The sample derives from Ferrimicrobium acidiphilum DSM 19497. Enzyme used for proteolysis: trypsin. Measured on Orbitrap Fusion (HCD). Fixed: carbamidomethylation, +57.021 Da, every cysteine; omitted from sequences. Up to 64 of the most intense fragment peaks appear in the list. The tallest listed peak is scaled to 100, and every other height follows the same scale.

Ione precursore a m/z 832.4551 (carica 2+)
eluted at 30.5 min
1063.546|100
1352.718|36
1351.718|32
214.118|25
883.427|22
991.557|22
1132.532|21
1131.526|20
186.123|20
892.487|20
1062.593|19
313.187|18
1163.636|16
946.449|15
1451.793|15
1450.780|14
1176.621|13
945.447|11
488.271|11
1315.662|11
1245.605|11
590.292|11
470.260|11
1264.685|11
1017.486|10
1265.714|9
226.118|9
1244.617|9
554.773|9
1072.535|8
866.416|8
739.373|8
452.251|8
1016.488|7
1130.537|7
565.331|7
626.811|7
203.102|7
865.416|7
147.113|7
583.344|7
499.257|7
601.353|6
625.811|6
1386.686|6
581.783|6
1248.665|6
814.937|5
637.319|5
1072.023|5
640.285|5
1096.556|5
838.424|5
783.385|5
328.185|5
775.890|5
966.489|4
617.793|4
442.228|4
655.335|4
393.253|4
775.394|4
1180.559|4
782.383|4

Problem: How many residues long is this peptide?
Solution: The peptide has 16 residues.

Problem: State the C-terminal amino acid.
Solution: Lysine, written K.

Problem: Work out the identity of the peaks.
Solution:
| m/z | ion |
|---|---|
| 147.11 | y1 |
| 393.25 | y3 |
| 892.49 | y8 |
| 991.56 | y9 |
| 1062.59 | y10 |
| 1163.64 | y11 |
| 1264.69 | y12 |
| 1351.72 | y13 |
| 1450.78 | y14 |
| 214.12 | b2 |
| 313.19 | b3 |
| 655.34 | b7-H2O |
| 1352.72 | b14-H2O |
| 186.12 | a2 |
| 1451.79 | y14 isotope |

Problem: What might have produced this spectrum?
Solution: NVVSTTAVNANTVVFK, confident, 99%

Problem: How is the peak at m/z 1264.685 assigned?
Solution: Identity of m/z 1264.685: y12 - the last 12 residues (TTAVNANTVVFK), charge 1+.

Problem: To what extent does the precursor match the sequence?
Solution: The deviation from the calculated m/z of 832.4543 is +0.9 ppm.

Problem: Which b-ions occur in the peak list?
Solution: b2 and b3.

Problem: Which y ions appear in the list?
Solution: y1, y3, y8, y9, y10, y11, y12, y13 and y14.